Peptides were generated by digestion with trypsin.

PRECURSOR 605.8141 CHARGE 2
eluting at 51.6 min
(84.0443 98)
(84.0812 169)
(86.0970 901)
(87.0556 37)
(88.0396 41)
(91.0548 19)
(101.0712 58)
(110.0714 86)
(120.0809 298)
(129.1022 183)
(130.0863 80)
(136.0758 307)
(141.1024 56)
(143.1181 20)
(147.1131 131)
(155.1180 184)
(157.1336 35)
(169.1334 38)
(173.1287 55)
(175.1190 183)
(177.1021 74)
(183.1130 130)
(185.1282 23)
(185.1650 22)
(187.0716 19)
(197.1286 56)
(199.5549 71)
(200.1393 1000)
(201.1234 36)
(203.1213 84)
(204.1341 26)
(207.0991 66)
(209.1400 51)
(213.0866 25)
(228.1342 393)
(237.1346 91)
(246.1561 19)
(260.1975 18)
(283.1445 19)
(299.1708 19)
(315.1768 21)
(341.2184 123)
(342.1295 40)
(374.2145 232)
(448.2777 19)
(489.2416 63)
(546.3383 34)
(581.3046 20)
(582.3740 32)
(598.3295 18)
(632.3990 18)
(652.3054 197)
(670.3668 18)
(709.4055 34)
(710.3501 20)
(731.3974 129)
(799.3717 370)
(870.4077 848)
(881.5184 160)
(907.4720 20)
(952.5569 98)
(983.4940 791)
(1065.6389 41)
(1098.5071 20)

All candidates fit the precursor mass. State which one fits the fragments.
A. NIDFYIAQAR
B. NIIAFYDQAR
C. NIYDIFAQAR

Option: B; peptide: NIIAFYDQAR. Ion matches (b and y): 5 for A, 10 for B and 5 for C.

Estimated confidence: 0.99
Interpreted peaks: a2 = 200.1393, imm(L/I) = 86.0970, y7 = 870.4077, y8 = 983.4940, b2 = 228.1342, y6 = 799.3717, imm(Y) = 136.0758, imm(F) = 120.0809, y3 = 374.2145, y5 = 652.3054, y1 = 175.1190, b3 = 341.2184, imm(Q-NH3) = 84.0443, y4 = 489.2416, imm(Q) = 101.0712, imm(D) = 88.0396, a1 = 87.0556, int(IA-CO) = 157.1336, int(IA) = 185.1282, y2 = 246.1561